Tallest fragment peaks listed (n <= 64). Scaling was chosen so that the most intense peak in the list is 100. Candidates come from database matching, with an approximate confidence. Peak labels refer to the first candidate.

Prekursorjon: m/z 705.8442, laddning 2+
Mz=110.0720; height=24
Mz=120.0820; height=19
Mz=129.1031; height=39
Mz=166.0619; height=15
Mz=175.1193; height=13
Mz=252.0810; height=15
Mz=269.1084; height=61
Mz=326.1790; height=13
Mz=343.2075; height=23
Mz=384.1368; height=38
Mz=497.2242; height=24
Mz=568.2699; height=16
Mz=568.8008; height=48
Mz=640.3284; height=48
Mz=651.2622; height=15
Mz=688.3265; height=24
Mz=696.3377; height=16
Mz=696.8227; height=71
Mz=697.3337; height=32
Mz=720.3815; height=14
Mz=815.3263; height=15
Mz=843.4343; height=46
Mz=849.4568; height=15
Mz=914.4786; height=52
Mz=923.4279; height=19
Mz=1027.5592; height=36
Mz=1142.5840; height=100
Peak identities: 175.1193 y(1) +R, 343.2075 y(3) +PA, 843.4343 y(8), 914.4786 y(9) +A, 1027.5592 y(10) +L, 1142.5840 y(11) +D, 640.3284 y(12)++ +H, 269.1084 b(2) +MH, 384.1368 b(3) +D, 497.2242 b(4) +L, 326.1790 y(3)-NH3, 697.3337 p-NH3++, 110.0720 H immonium
Call: MHDLASENAVPAR
Match confidence: 0.99
Modifications: none | Chemical formula: C58H95N19O20S | Calculated mass: 1409.6721 Da | Mass error: +1.2 ppm | Share of listed intensity explained: 60% | Backbone bonds with an ion: 7 of 12 | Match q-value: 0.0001 | Measured neutral mass: 1409.674 Da

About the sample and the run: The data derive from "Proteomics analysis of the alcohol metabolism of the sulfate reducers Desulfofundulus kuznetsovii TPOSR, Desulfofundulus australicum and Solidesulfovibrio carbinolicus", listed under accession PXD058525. Cleaved with trypsin. Recorded with HCD fragmentation (instrument: Orbitrap Exploris 480).